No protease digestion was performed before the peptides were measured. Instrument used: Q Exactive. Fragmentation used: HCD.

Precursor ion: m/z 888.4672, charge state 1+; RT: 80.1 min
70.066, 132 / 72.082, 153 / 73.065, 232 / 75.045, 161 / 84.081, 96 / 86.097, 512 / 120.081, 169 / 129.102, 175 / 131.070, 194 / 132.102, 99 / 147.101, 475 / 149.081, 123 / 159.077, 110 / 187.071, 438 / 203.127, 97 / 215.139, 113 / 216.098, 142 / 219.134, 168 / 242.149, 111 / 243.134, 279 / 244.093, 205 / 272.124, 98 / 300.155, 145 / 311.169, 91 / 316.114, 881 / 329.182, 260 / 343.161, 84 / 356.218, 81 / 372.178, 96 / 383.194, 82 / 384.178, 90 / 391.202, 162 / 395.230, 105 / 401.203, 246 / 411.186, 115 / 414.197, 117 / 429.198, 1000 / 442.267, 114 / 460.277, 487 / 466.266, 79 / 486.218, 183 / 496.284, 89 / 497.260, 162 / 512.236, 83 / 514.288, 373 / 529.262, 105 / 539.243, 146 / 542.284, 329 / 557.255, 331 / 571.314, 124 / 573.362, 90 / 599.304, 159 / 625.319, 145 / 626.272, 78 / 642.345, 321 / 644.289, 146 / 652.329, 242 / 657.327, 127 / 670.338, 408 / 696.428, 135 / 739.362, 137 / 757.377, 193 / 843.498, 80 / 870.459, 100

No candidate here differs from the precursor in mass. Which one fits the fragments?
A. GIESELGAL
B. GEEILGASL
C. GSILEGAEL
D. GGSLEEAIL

The answer is B, GEEILGASL.

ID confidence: confident, 99%
Peak assignments:
mz,ion
86.097,L/I immonium
132.102,y1+
159.077,a2+
187.071,b2+
215.139,internal-EI-CO
216.098,internal-GAS
219.134,y2+
242.149,internal-LGA
243.134,internal-EI
316.114,b3+
329.182,y4-H2O+
356.218,internal-EIL
372.178,internal-EEI
401.203,a4+
411.186,b4-H2O+
429.198,b4+
442.267,y5-H2O+
460.277,y5+
514.288,a5+
542.284,b5+
573.362,y6+
599.304,b6+
642.345,a7+
652.329,b7-H2O+
670.338,b7+
739.362,b8-H2O+
757.377,b8+
870.459,parent-H2O+